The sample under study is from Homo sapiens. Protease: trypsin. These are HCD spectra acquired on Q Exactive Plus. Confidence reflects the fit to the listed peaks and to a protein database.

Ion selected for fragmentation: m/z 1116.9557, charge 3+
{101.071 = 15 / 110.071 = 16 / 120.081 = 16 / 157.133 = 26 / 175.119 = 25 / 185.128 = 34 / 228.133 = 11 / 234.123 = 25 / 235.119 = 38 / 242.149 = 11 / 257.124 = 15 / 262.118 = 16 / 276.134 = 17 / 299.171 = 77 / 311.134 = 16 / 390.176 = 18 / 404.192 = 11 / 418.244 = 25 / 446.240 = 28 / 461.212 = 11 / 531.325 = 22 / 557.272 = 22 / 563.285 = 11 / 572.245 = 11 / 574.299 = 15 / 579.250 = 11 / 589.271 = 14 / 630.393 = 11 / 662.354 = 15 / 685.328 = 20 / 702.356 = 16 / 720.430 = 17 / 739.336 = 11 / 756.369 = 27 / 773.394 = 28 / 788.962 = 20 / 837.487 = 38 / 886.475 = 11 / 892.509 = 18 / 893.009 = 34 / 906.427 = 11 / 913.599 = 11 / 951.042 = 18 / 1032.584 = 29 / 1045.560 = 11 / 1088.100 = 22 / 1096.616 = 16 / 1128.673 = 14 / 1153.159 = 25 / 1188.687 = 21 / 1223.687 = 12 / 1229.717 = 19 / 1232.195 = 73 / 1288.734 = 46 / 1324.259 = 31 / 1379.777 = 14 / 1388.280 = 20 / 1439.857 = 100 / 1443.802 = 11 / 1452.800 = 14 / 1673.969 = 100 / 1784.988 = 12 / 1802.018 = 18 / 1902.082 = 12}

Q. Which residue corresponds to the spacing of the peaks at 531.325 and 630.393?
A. Gap 99.068: valine (V), residue mass 99.068.

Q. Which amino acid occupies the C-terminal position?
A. R, arginine.

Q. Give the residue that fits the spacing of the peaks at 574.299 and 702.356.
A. The difference is 128.057, which corresponds to glutamine (Q), residue mass 128.059.

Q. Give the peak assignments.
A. 175.119 (y1 +R) | 531.325 (y5) | 630.393 (y6 +V) | 1128.673 (y11) | 1229.717 (y12 +T) | 1439.857 (y14 +PL) | 720.430 (y14++) | 788.962 (y15++ +H) | 1673.969 (y16 +P) | 837.487 (y16++) | 1802.018 (y17 +Q) | 951.042 (y18++ +V) | 1032.584 (y19++ +Y) | 1096.616 (y20++ +Q) | 1153.159 (y21++ +L) | 1232.195 (y23++ +SA) | 1288.734 (y24++ +I) | 1324.259 (y25++ +A) | 1388.280 (y26++ +Q) | 185.128 (b2 +AL) | 299.171 (b3 +N) | 446.240 (b4 +F) | 574.299 (b5 +Q) | 702.356 (b6 +Q) | 773.394 (b7 +A) | 886.475 (b8 +I) | 1784.988 (y17-NH3) | 892.509 (y17-H2O++) | 893.009 (y17-NH3++) | 1088.100 (y20-NH3++) | 1223.687 (y23-NH3++) | 1379.777 (y26-NH3++) | 1443.802 (y27-NH3++) | 557.272 (b5-NH3) | 685.328 (b6-NH3) | 756.369 (b7-NH3) | 157.133 (a2) | 418.244 (a4) | 228.133 (int(LN)) | 234.123 (int(NF-CO)) | 235.119 (int(PH)) | 242.149 (int(LQ)) | 257.124 (int(QQ)) | 262.118 (int(NF)) | 276.134 (int(FQ)) | 390.176 (int(NFQ)) | 404.192 (int(FQQ)) | 101.071 (immonium Q) | 110.071 (immonium H) | 120.081 (immonium F)

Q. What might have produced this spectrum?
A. ALNFQQAISALQYVQPHPLTSQGLLVSAVVR
Match probability: 99%
Next best: none

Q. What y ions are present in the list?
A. y1, y5, y6, y11, y12, y14, y15, y16, y17, y18, y19, y20, y21, y23, y24, y25 and y26.